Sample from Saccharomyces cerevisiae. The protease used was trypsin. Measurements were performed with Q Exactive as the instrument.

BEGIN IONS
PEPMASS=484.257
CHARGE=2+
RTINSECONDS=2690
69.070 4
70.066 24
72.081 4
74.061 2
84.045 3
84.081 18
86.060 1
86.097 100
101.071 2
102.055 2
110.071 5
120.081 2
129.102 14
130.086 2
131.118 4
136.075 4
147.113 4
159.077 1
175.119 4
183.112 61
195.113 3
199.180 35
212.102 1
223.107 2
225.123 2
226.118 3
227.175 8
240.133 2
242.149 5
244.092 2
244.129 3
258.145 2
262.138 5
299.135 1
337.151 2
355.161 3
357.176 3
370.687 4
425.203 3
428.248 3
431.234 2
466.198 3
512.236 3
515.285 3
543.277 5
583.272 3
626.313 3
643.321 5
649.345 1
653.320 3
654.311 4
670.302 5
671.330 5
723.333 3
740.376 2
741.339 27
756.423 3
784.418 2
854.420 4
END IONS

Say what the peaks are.
y1 +K 147.113
y2 +D 262.138
y3 +Y 425.203
y4 +S 512.236
y5 +A 583.272
y6 +S 670.302
y7 +A 741.339
y8 +I 854.420
b2 +II 227.175
y1-H2O 129.102
y1-NH3 130.086
y2-H2O 244.129
y7-H2O 723.333
a2 199.180
AS internal 159.077
K-NH3 immonium 84.081
L/I immonium 86.097
Y immonium 136.075

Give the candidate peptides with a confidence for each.
IIASASYDK (confidence 99%)